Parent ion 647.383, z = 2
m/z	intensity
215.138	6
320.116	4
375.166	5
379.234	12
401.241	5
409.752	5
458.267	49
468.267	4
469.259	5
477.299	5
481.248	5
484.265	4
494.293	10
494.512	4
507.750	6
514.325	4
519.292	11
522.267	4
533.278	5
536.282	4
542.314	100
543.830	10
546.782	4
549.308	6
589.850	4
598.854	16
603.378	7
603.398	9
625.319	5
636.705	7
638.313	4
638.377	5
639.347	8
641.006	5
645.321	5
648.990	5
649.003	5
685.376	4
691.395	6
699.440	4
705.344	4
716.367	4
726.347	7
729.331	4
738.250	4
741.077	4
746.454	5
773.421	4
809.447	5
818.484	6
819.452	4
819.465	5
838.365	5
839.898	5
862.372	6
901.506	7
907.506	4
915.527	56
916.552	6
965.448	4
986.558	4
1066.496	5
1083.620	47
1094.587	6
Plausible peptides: {"PLPAPSQPIVFK": 0.99}
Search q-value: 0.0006
Precursor neutral mass: 1292.751 Da
Specificity: one end was not made by the enzyme
Order not shown by the fragments: S6-Q7, P8-I9, V10-K12
Peak identities: 603.378 [y_5], 818.484 [y_7], 915.527 [y_8], 458.267 [y_8^2+], 986.558 [y_9], 1083.620 [y_10], 542.314 [y_10^2+], 598.854 [y_11^2+], 379.234 [b_4], 901.506 [b_9], 589.850 [y_11-18^2+], 638.377 [precursor-18^2+]

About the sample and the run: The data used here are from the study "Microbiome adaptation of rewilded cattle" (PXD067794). The sample comes from Bos taurus. The sample: material: feces; setting: rewilded free-ranging herd, forest and coastal foraging; extract: microbial cell protein, in-gel tryptic digest. The proteins had been digested by trypsin. Data were collected on timsTOF Pro.